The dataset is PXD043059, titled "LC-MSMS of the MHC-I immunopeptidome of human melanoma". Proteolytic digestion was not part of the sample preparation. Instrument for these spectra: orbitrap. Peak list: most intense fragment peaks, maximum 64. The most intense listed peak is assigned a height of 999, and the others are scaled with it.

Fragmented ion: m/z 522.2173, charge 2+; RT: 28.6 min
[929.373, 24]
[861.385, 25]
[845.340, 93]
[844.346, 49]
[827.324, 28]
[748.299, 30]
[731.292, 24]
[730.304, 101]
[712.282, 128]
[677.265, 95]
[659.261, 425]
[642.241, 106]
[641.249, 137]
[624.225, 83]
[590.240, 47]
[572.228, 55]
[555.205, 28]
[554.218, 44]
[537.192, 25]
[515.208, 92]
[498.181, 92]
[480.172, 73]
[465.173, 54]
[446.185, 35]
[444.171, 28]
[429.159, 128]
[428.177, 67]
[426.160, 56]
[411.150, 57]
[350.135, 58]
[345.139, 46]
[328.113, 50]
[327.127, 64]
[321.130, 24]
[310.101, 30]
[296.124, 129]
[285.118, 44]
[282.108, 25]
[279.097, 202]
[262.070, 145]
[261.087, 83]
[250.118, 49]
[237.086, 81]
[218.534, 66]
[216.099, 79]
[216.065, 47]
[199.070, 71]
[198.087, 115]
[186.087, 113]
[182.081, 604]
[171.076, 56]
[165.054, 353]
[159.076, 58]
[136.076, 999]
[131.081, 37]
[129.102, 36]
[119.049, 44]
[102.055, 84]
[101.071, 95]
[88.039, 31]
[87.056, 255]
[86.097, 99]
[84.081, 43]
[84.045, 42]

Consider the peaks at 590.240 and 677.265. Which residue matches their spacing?
The match is serine (S): gap 87.025, residue mass 87.032.

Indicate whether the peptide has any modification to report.
The answer is no.

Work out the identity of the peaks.
182.081 -> y1 +Y, 296.124 -> y2 +N, 216.099 -> b2 +QS, 345.139 -> b3 +E, 446.185 -> b4 +T, 590.240 -> b6 +SG, 677.265 -> b7 +S, 748.299 -> b8 +A, 279.097 -> y2-NH3, 350.135 -> y3-NH3, 198.087 -> b2-H2O, 199.070 -> b2-NH3, 327.127 -> b3-H2O, 328.113 -> b3-NH3, 428.177 -> b4-H2O, 429.159 -> b4-NH3, 515.208 -> b5-H2O, 572.228 -> b6-H2O, 659.261 -> b7-H2O, 730.304 -> b8-H2O, 731.292 -> b8-NH3, 844.346 -> b9-H2O, 845.340 -> b9-NH3, 101.071 -> a1, 131.081 -> int(SA-CO), 159.076 -> int(SA), 186.087 -> int(AN), 84.045 -> immonium E-H2O, 87.056 -> immonium N, 102.055 -> immonium E, 136.076 -> immonium Y

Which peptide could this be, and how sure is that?
1. QSETSGSANY (prob. 99%)

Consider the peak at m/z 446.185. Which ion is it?
That's b4 at m/z 446.185, in other words the first 4 residues (QSET), charge 1+.

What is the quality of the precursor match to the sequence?
The calculated value is m/z 522.2174, and the resulting error is -0.3 ppm.

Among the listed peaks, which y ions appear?
y1 and y2.